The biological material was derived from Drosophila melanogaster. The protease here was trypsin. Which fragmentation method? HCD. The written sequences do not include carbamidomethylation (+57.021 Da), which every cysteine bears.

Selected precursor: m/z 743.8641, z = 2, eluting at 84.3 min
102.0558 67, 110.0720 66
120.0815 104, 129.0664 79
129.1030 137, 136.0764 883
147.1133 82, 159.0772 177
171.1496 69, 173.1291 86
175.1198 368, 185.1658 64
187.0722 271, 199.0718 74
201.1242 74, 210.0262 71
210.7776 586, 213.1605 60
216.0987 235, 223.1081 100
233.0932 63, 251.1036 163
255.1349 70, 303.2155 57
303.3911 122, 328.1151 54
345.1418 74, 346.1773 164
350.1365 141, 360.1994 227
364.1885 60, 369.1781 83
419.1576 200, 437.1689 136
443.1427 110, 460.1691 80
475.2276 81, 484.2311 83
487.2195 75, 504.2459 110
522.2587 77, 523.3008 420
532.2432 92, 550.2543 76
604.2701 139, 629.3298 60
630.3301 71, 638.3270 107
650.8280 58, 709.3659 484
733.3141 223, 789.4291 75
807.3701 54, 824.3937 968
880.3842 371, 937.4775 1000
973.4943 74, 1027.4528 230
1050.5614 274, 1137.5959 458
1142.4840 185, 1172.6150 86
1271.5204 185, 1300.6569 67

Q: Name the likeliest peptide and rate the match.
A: GEYSLIDADGYKR
Confidence: 0.99

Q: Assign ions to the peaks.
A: E immonium (102.06); Y immonium (136.08); a2 (159.08); internal-SL-CO (173.13); y1 (175.12); b2 (187.07); internal-SL (201.12); internal-YS-CO (223.11); internal-YS-H2O (233.09); internal-YS (251.10); y2 (303.22); y6-H2O²⁺ (346.18); b3 (350.14); internal-YSL (364.19); b4-H2O (419.16); b4 (437.17); a5 (522.26); y4 (523.30); b5-H2O (532.24); b5 (550.25); y5 (638.33); y11²⁺ (650.83); y6 (709.37); y7-NH3 (807.37); y7 (824.39); y8 (937.48); y9 (1050.56); y10 (1137.60); y11 (1300.66)
Apparently also in the isolation window: TNEDFFEEDGQR (2+), giving b2 (216.10); b3 (345.14); y3 (360.20); b4 (460.17); y4 (475.23); y5 (604.27); y6 (733.31); y7 (880.38); y8 (1027.45); y9 (1142.48); y10 (1271.52)